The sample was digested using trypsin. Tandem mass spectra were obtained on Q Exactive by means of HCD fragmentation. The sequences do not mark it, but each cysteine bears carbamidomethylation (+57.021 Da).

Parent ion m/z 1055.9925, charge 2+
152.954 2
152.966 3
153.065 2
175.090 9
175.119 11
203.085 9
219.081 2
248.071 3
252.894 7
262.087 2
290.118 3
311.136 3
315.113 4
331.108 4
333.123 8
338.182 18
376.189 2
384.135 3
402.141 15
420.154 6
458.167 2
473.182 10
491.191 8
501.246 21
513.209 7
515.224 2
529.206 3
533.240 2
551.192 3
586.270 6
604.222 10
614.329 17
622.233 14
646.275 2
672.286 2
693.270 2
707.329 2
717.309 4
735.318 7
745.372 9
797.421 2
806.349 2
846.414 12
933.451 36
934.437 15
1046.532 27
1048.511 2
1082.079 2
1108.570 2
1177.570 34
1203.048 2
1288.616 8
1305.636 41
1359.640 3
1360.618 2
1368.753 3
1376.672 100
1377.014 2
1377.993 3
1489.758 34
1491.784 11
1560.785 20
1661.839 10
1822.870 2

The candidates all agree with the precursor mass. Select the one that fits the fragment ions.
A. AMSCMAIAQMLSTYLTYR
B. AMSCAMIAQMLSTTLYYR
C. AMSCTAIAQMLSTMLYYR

Select C (AMSCTAIAQMLSTMLYYR). Count the b and y ions that match: 5 for A, 7 for B and 20 for C.

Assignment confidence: 99%
Peak annotations: a2 175.090; y1 175.119; b2 203.085; int MS 219.081; int SC 248.071; int CT 262.087; b3 290.118; int CTA-H2O 315.113; int CTA 333.123; y2 338.182; int SCTA 420.154; y3 501.246; b5 551.192; b6-H2O 604.222; y4 614.329; b6 622.233; b7-H2O 717.309; b7 735.318; y5 745.372; b8 806.349; y6 846.414; y7 933.451; y8 1046.532; y9 1177.570; y10-NH3 1288.616; y10 1305.636; y11-NH3 1359.640; y11 1376.672; y12 1489.758; y13 1560.785; y14 1661.839